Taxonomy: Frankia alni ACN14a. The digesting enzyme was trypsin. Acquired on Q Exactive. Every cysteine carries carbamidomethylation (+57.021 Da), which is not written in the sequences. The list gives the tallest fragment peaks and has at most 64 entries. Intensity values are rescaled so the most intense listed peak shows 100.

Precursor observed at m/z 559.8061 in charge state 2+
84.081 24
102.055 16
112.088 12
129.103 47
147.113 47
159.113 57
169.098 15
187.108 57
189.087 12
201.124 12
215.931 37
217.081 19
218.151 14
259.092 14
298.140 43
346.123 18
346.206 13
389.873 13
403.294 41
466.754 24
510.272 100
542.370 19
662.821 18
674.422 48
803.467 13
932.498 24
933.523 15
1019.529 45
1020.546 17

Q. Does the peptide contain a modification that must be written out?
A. No modification to report.

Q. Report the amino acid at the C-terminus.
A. K, lysine.

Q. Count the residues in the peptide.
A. Its length is 10 residues.

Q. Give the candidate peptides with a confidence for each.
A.
- VSEELSKQAK (0.99)

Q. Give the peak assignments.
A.
K-NH3 immonium	84.081
E immonium	102.055
y1-H2O	129.103
y1	147.113
a2	159.113
b2-H2O	169.098
b2	187.108
int. SE-CO	189.087
y2-NH3	201.124
int. SE	217.081
y2	218.151
int. EE	259.092
b3-H2O	298.140
int. SEE	346.123
y3	346.206
y8++	466.754
y9++	510.272
y6	674.422
y7	803.467
y8	932.498
y9	1019.529

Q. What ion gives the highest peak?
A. Ion y9++ is the peak at m/z 510.272: the last 9 residues (SEELSKQAK), charge 2+.

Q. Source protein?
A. Chaperonin GroEL 4 (groEL4, Q0RB64), residues 126 to 135 (other genes whose proteins hold it: 2).